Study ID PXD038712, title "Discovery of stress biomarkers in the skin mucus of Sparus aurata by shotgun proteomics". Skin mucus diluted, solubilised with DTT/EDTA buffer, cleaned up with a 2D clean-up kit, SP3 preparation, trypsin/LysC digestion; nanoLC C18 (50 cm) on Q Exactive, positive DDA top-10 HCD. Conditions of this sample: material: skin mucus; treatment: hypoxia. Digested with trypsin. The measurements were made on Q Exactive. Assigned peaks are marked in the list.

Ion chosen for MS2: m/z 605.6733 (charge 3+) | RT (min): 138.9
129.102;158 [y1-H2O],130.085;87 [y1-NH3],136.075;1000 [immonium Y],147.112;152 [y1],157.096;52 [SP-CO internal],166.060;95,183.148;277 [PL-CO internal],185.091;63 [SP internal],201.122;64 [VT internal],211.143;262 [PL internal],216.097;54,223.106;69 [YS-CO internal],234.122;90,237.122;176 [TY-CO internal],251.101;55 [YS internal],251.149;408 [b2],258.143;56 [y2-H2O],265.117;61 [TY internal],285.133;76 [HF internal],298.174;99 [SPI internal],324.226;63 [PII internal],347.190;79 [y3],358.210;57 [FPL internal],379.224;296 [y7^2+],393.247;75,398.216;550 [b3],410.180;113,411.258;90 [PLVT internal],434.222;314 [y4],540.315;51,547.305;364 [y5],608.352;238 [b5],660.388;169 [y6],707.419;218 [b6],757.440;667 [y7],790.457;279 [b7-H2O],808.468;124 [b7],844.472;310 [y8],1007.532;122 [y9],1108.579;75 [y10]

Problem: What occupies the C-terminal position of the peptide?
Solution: Lysine (K)

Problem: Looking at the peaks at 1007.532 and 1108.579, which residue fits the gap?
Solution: The two peaks differ by 101.047; this matches threonine (T), residue mass 101.048.

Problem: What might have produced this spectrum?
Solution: IHFPLVTYSPIISAEK
Match probability: 99%

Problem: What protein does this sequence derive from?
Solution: Tubulin alpha chain (tuba5, A0A671U7Z7), residues 266 to 281.